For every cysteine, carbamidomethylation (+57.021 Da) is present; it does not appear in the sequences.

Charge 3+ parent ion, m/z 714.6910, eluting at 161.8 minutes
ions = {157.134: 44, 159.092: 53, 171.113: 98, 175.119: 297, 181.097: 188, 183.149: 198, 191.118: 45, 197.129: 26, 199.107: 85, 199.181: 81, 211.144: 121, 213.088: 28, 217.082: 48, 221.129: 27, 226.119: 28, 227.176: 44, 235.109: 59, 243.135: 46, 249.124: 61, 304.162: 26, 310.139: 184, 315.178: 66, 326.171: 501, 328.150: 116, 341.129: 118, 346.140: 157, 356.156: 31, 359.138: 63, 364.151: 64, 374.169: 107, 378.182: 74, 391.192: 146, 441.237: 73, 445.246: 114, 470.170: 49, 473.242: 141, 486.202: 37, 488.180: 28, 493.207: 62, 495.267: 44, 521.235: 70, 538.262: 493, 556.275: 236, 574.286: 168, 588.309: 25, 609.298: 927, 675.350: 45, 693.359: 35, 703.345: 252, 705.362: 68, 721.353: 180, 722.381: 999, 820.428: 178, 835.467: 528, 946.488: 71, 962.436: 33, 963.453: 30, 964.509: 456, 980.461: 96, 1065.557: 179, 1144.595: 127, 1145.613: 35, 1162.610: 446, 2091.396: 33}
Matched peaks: 171.113 -> int. PT-CO | 175.119 -> y1 | 181.097 -> int. PT-H2O | 183.149 -> a2 | 199.107 -> int. PT | 199.181 -> int. II-CO | 211.144 -> b2 | 217.082 -> int. SE | 221.129 -> int. FT-CO | 227.176 -> int. II | 235.109 -> int. FS | 243.135 -> int. EI | 249.124 -> int. FT | 304.162 -> y2 | 310.139 -> int. PTE-H2O | 326.171 -> b3 | 328.150 -> int. PTE | 341.129 -> int. CPT-H2O | 346.140 -> int. DFT-H2O | 359.138 -> int. CPT | 364.151 -> int. DFT | 374.169 -> y3-NH3 | 391.192 -> y3 | 441.237 -> int. PTEI | 445.246 -> a4 | 473.242 -> b4 | 488.180 -> int. CPTE | 521.235 -> y4-NH3 | 538.262 -> y4 | 556.275 -> b5-H2O | 574.286 -> b5 | 609.298 -> y5 | 693.359 -> a6 | 703.345 -> b6-H2O | 705.362 -> y6-NH3 | 721.353 -> b6 | 722.381 -> y6 | 820.428 -> b7 | 835.467 -> y7 | 962.436 -> b8-H2O | 964.509 -> y8 | 980.461 -> b8 | 1065.557 -> y9 | 1144.595 -> y10-H2O | 1162.610 -> y10
Suggested sequence: PLDFTFVCPTEIIAFSER, 99%
Mods: only the fixed ones; Monoisotopic mass: 2141.0503 Da; Share of listed intensity explained: 91%; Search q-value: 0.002; Measured neutral mass: 2141.051 Da; Stretches of unproven order: P1-L2

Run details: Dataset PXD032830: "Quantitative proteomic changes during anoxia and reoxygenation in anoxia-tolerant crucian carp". The study asks how the proteome of the anoxia-tolerant crucian carp responds to anoxia and reoxygenation. Brain, heart and liver from fish kept in normoxia, five days of anoxia, or five days of anoxia plus one day of reoxygenation (six fish per group) were analysed by label-free proteomics. Recorded for this sample: organism: Carassius carassius. The proteins underwent trypsin digestion. Instrument used: Q Exactive.